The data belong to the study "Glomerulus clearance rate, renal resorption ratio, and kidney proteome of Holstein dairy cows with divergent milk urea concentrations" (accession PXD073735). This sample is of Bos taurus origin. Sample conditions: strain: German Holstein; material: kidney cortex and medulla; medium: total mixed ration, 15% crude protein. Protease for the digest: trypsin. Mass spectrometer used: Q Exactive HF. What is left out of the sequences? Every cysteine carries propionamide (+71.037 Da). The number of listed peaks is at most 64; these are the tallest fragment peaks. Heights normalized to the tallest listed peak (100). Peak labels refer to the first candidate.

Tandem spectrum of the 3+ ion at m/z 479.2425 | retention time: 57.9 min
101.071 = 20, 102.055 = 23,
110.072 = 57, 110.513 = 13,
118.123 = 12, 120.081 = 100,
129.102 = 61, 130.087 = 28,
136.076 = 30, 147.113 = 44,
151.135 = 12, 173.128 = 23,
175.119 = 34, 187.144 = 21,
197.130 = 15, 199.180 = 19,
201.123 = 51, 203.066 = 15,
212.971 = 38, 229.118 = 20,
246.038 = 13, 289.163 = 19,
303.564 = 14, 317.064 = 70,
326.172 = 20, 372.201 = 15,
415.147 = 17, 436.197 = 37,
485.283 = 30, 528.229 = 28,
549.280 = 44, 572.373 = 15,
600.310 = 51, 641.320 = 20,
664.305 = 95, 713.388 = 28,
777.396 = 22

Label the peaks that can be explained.
y1+ +R (175.119) | y2+ +N (289.163) | y3+ +M[+15.9949] (436.197) | y4+ +I (549.280) | y5+ +D (664.305) | y6+ +L (777.396) | b2+ +LS (201.123) | y3-CH4SO+ (372.201) | y4-CH4SO+ (485.283) | y5-CH4SO+ (600.310) | y6-CH4SO+ (713.388) | b5-H2O+ (528.229) | b6-H2O+ (641.320) | a2+ (173.128) | E immonium (102.055)

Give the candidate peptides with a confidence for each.
LSDETLLDIM[+15.9949]NR
Posterior probability: 0.99

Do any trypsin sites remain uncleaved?
No site was missed.

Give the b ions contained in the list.
b2.